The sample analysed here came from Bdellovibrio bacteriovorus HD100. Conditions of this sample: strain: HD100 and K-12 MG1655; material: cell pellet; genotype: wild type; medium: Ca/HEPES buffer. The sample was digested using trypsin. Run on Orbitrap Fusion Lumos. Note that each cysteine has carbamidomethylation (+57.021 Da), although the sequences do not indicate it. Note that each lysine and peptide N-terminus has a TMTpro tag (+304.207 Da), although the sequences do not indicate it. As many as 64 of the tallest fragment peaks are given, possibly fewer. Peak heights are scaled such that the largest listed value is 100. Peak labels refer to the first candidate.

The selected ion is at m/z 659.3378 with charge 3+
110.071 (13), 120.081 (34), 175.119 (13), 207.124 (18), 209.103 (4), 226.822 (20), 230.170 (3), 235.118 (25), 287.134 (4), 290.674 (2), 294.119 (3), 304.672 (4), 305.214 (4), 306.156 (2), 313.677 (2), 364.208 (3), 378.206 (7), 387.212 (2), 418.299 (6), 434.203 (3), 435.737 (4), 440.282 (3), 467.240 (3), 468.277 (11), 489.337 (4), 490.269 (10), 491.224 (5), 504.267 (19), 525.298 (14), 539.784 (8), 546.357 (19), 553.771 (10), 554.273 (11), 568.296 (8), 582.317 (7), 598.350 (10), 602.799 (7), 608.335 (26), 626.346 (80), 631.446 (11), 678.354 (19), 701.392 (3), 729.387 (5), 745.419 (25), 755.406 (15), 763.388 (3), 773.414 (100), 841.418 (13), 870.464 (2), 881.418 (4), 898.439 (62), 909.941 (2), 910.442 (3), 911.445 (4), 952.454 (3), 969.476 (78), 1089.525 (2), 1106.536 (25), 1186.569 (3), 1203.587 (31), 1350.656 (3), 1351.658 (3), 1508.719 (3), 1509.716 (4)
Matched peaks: {"y1 +R": 175.119, "y6": 678.354, "y7 +Y": 841.418, "y8 +G": 898.439, "y9 +A": 969.476, "y10 +H": 1106.536, "y10(2+)": 553.771, "y11 +P": 1203.587, "y12 +F": 1350.656, "y14 +GT": 1508.719, "b1 +Y": 468.277, "b2 +G": 525.298, "b3 +T": 626.346, "b4 +F": 773.414, "b5 +P": 870.464, "b6(2+) +H": 504.267, "b7(2+) +A": 539.784, "b8(2+) +G": 568.296, "b12(2+)": 763.388, "y2-17": 287.134, "y3-17": 434.203, "y4-17": 491.224, "y8-17": 881.418, "y9-17": 952.454, "y11-17": 1186.569, "b3-18": 608.335, "b4-18": 755.406, "a1": 440.282, "a3": 598.350, "a4": 745.419, "internal PH-28": 207.124, "internal HA": 209.103, "internal PH": 235.118, "internal PHA": 306.156, "Imm-H": 110.071, "Imm-F": 120.081, "tag ion": 305.214, "y10(2+) 13C": 554.273, "y12 13C": 1351.658, "y14 13C": 1509.716}
First choice: YGTFPHAGYGLGFER 99%
Mods: only the fixed ones
Calculated monoisotopic mass: 1974.9913 Da
Share of listed intensity explained: 84%
Backbone bonds with an ion: 11 of 14
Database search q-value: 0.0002